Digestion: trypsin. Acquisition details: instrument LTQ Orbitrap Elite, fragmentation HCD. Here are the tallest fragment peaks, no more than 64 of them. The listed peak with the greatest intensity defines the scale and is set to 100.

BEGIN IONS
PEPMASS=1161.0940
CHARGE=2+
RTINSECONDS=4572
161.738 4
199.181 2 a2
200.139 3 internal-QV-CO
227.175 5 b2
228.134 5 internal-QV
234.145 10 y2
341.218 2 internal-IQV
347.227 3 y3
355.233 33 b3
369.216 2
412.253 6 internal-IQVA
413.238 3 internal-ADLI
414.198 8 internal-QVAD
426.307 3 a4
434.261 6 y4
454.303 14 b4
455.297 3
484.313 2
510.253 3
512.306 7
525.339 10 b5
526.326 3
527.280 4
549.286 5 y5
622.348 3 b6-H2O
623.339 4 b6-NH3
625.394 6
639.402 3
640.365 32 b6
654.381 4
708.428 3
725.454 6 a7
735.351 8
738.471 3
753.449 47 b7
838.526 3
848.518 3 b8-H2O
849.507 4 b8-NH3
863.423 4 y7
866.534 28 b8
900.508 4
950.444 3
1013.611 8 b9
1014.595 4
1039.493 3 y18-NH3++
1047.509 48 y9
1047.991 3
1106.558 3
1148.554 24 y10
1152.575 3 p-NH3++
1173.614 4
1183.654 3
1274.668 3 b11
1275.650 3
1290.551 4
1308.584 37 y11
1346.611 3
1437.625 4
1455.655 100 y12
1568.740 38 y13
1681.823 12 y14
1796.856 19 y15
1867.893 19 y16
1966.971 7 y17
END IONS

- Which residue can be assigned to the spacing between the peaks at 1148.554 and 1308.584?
  Delta = 160.030; match: cysteine (C) with carbamidomethylation (residue mass 160.031).

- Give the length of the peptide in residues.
  The peptide has 20 residues.

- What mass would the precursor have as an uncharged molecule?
  2320.173 Da, calculated as (m/z − 1.00728) × 2.

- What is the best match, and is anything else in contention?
  LIQVADLIFC[Carbamidomethyl]TPSQWDSLSK (99%)